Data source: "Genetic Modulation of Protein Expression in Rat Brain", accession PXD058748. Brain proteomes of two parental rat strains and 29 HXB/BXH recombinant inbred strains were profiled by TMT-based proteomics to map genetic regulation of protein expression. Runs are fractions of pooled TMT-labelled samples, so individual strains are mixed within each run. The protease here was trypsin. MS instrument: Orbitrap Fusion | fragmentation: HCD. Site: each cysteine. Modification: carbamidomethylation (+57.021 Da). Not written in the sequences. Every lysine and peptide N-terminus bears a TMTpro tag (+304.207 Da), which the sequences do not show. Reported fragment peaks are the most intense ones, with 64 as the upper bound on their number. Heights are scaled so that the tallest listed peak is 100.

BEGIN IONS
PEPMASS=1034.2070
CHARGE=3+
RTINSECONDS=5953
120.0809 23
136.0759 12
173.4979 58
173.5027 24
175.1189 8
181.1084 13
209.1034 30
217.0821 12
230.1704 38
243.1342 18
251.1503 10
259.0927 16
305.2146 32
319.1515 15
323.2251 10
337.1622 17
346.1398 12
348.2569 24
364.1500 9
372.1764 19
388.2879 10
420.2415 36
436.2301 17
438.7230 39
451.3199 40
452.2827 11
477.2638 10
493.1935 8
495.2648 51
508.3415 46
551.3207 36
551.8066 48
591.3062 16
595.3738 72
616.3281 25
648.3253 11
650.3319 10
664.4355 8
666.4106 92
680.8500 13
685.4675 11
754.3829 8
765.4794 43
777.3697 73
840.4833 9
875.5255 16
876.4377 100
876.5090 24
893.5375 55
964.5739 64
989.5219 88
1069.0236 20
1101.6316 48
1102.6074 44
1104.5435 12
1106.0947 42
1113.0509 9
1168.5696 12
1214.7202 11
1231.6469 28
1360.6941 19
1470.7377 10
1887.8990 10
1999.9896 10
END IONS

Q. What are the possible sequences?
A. DGNGEVLLEEFSEYIHAQVASGK
Estimated confidence: very strong
Competing matches: none

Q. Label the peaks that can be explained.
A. 120.0809 -> imm. F, 136.0759 -> imm. Y, 181.1084 -> HA-CO internal, 209.1034 -> HA internal, 217.0821 -> SE internal, 243.1342 -> LE internal, 251.1503 -> IH internal, 259.0927 -> EE internal, 305.2146 -> cleaved tag, 337.1622 -> HAQ internal, 346.1398 -> EFS-H2O internal, 364.1500 -> EFS internal, 372.1764 -> LEE internal, 420.2415 -> b1, 436.2301 -> HAQV internal, 451.3199 -> y1, 477.2638 -> b2, 493.1935 -> EEFS internal, 508.3415 -> y2, 551.3207 -> y8(2+), 591.3062 -> b3, 595.3738 -> y3, 648.3253 -> b4, 666.4106 -> y4, 765.4794 -> y5, 777.3697 -> b5, 875.5255 -> y6-H2O, 876.4377 -> b6, 876.5090 -> y6-NH3, 893.5375 -> y6, 964.5739 -> y7, 989.5219 -> b7, 1069.0236 -> b16(2+), 1101.6316 -> y8, 1102.6074 -> b8, 1104.5435 -> b17(2+), 1168.5696 -> b18(2+), 1214.7202 -> y9, 1231.6469 -> b9, 1360.6941 -> b10, 1999.9896 -> b15